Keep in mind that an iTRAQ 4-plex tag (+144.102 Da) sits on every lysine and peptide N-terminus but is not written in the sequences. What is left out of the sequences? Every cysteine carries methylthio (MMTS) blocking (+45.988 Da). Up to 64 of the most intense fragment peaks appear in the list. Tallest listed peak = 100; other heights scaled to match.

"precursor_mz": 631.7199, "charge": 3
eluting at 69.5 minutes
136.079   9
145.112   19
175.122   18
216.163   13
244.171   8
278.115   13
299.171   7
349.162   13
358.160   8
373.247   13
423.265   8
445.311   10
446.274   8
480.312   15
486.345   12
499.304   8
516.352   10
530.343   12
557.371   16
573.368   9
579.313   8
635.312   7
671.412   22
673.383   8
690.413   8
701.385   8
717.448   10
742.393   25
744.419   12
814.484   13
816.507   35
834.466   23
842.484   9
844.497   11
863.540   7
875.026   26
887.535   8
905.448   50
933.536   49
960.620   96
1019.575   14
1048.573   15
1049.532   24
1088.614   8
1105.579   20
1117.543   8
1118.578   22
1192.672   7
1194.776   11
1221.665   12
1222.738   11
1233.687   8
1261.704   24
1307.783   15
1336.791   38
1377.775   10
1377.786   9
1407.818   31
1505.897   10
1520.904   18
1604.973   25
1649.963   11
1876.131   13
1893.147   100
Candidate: VKKGDVYNALVVR
ID confidence: 99%
Chemical formula: C78[13C]9H149N22[15N]3O21
Monoisotopic mass: 1892.1573 Da
Mass error: -10.2 ppm
Explained intensity: 50%
Bond coverage: 11 of 12
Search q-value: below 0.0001
From protein: Large ribosomal subunit protein uL14 (rplN, B5ELY9)
Protein positions: 52-64
Species: Acidithiobacillus ferrooxidans
Observed mass: 1892.138 Da
Ions assigned:
175.122  y1
244.171  b1
299.171  internal-NAL
373.247  y3
486.345  y4
530.343  b6++
557.371  y5
671.412  y6
816.507  y12-H2O++
834.466  y7
933.536  y8
960.620  b5
1048.573  y9
1105.579  y10
1222.738  b7
1336.791  b8
1377.786  y11
1407.818  b9
1520.904  b10
1649.963  y12
1893.147  p

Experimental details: The sample is from Acidithiobacillus ferrooxidans ATCC 53993. Recorded for this sample: strain: ATCC 53993; material: cells; itraq mix: control (114), adapted to 100 mM CdSO4 (115), 60 min shock in 75 mM CdSO4 (116). Protease used: trypsin. Acquisition was done on TripleTOF 5600.